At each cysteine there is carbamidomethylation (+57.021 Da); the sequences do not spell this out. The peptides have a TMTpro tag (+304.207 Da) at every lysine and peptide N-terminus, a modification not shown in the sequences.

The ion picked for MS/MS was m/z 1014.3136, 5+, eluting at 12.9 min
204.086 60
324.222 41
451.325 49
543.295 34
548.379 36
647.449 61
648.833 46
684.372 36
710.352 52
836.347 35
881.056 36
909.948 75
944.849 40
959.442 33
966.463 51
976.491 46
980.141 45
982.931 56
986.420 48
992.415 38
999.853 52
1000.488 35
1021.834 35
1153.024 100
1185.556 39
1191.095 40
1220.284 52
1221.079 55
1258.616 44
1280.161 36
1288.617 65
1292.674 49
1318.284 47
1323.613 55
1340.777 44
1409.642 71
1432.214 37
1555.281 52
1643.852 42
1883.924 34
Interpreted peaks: 451.325 y1 | 647.449 y3 | 324.222 y3^2 | 966.463 b14^2 | 1153.024 b17^2 | 1409.642 b22^2 | 1323.613 b29^3
Peptide matches:
1. LQAYLEEHAEEEANEEDVLGDETEEEETKPIELPVK, weak, 60%
2. none of these, weak, 40%

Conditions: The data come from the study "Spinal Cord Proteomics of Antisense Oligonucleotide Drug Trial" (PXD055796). The sample is from Homo sapiens. Sample details: run type: fraction series; material: spinal cord tissue; extract: high-pH reversed-phase peptide fraction; fraction: 55. The proteins underwent trypsin digestion. Instrument used: Orbitrap Astral. Fragmentation used: HCD.